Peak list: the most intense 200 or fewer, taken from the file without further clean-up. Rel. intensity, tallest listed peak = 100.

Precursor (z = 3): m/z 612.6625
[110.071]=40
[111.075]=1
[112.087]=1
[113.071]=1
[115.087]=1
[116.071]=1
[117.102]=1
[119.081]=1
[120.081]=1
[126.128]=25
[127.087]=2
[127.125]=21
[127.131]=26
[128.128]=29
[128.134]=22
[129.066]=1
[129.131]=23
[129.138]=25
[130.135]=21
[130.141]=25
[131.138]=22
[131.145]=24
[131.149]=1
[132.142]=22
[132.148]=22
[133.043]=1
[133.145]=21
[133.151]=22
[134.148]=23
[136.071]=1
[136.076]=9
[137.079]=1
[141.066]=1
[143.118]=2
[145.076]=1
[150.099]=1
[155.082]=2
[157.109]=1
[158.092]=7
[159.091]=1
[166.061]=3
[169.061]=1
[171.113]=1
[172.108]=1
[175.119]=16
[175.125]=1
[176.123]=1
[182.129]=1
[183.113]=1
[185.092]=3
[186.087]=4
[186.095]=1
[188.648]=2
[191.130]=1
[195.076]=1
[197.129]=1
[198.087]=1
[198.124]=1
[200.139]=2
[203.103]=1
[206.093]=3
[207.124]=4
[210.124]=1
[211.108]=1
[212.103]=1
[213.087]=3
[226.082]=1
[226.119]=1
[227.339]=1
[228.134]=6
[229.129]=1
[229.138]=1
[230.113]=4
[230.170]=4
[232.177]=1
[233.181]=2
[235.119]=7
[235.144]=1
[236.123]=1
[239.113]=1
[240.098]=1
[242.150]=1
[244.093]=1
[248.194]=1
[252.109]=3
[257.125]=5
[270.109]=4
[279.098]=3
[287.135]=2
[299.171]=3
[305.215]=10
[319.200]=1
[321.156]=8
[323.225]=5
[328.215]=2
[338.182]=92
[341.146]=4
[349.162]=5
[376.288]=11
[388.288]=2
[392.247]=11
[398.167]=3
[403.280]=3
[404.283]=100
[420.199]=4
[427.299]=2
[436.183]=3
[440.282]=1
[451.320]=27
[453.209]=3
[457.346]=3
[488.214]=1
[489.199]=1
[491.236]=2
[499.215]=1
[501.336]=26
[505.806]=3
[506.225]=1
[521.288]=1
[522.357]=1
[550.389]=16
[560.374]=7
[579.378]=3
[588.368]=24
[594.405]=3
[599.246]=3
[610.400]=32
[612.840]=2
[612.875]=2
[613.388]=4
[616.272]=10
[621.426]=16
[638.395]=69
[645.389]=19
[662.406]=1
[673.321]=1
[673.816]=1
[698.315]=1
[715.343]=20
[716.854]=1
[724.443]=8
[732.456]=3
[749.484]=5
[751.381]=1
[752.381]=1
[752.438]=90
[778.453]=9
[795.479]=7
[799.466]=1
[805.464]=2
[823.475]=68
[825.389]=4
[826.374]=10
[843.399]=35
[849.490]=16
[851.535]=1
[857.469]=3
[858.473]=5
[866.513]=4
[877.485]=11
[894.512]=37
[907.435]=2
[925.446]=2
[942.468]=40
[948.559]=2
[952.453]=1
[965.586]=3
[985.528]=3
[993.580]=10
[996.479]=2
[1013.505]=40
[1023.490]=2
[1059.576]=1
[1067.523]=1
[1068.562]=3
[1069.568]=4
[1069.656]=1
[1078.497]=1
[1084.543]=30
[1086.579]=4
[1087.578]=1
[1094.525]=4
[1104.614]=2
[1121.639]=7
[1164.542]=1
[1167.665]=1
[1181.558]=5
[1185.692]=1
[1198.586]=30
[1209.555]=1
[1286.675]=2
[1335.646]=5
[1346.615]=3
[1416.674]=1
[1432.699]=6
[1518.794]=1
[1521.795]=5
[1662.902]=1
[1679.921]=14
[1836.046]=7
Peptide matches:
* [TMTpro]-VPHNAAVQVYDYR 99%
PTMs: a TMTpro tag on the N-terminus | Elemental formula: C77[13C]7H127N21[15N]2O23 | Monoisotopic mass: 1834.9651 Da | Precursor mass error: +0.3 ppm | Intensity explained: 80% | Cleavages seen: 12 of 12 | Precursor neutral mass: 1834.966 Da | Order not shown by the fragments: none
Peak annotations:
| m/z | ion |
|---|---|
| 110.071 | immonium H |
| 111.075 | immonium H M+1 |
| 112.087 | immonium R-NH3 |
| 126.128 | tag reporter |
| 127.125 | tag reporter |
| 127.131 | tag reporter |
| 128.128 | tag reporter |
| 128.134 | tag reporter |
| 129.131 | tag reporter |
| 129.138 | tag reporter |
| 130.135 | tag reporter |
| 130.141 | tag reporter |
| 131.138 | tag reporter |
| 131.145 | tag reporter |
| 131.149 | tag reporter |
| 132.142 | tag reporter |
| 132.148 | tag reporter |
| 133.145 | tag reporter |
| 133.151 | tag reporter |
| 134.148 | tag reporter |
| 136.076 | immonium Y |
| 137.079 | immonium Y M+1 |
| 143.118 | AV-CO internal |
| 157.109 | y(1)-H2O |
| 158.092 | y(1)-NH3 |
| 171.113 | AV internal |
| 175.119 | y(1) |
| 176.123 | y(1) M+1 |
| 186.087 | NA internal |
| 200.139 | VQ-CO internal |
| 207.124 | PH-CO internal |
| 228.134 | VQ internal |
| 229.138 | VQ internal M+1 |
| 235.119 | PH internal |
| 236.123 | PH internal M+1 |
| 242.150 | AAV internal |
| 252.109 | HN internal |
| 257.125 | NAA internal |
| 279.098 | YD internal |
| 299.171 | AVQ internal |
| 305.215 | tag ion |
| 321.156 | y(2)-NH3 |
| 338.182 | y(2) |
| 349.162 | PHN internal |
| 376.288 | a(1) |
| 404.283 | b(1) |
| 420.199 | PHNA internal |
| 436.183 | y(3)-NH3 |
| 453.209 | y(3) |
| 491.236 | PHNAA internal |
| 501.336 | b(2) |
| 506.225 | QVYD internal |
| 599.246 | y(4)-NH3 |
| 610.400 | a(3) |
| 616.272 | y(4) |
| 638.395 | b(3) |
| 698.315 | y(5)-NH3 |
| 715.343 | y(5) |
| 716.854 | y(12)++ |
| 724.443 | a(4) |
| 752.438 | b(4) |
| 795.479 | a(5) |
| 805.464 | b(5)-H2O |
| 823.475 | b(5) |
| 825.389 | y(6)-H2O |
| 826.374 | y(6)-NH3 |
| 843.399 | y(6) |
| 866.513 | a(6) |
| 877.485 | b(6)-NH3 |
| 894.512 | b(6) |
| 925.446 | y(7)-NH3 |
| 942.468 | y(7) |
| 965.586 | a(7) |
| 993.580 | b(7) |
| 996.479 | y(8)-NH3 |
| 1013.505 | y(8) |
| 1067.523 | y(9)-NH3 |
| 1084.543 | y(9) |
| 1104.614 | b(8)-NH3 |
| 1121.639 | b(8) |
| 1181.558 | y(10)-NH3 |
| 1198.586 | y(10) |
| 1335.646 | y(11) |
| 1432.699 | y(12) |
Further peaks fit a co-eluting peptide: [TMTpro]-SPVGPDQTQAVK[TMTpro] [z=3] - y(1) 451.320, y(2) 550.389, b(3) 588.368, y(3) 621.426, b(4) 645.389, y(4) 749.484, b(6) 857.469, b(7) 985.528, b(8) 1086.579

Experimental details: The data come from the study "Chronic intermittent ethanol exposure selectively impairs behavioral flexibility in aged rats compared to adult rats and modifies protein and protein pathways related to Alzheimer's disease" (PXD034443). The sample analysed here came from Rattus norvegicus. Conditions of this sample: material: hippocampus; time: young adult (8 weeks old at start); tmt mix: ethanol gavage and water gavage rats; fraction: 1. The digestion used trypsin. The peptides were measured on Q Exactive HF.